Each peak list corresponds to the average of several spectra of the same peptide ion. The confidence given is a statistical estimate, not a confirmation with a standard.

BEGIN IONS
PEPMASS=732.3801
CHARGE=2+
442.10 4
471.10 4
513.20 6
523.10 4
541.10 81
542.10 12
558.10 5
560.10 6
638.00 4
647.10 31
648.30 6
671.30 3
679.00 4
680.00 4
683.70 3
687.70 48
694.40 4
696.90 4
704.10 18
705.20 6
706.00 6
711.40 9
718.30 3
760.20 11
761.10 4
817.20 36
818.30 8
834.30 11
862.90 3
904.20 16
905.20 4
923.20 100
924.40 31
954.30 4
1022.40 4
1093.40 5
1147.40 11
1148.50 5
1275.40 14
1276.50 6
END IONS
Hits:
1) AGIEAVYLSGWQVA (prob. 99%)
Modifications: none
Intensity explained: 69%
Protein match: Isocitrate lyase (aceA, P0A9G6)
Protein positions: 83-96
Organism: Escherichia coli
Explained peaks: 923.20 (y8), 541.10 (b6), 817.20 (b8), 647.10 (y6), 704.10 (b7), 904.20 (b9), 1275.40 (b12), 760.20 (y7), 1147.40 (b11), 818.30 (b8 13C), 560.10 (y5), 705.20 (b7 13C), 1276.50 (b12 13C), 513.20 (a6), 1148.50 (b11 13C), 1093.40 (y10), 1022.40 (y9), 442.10 (b5), 761.10 (y7 13C), 523.10 (b6-H2O)

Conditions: This one is from Escherichia coli. For these spectra the fragmentation method was CID. Fragment m/z values are accurate only to about 0.5.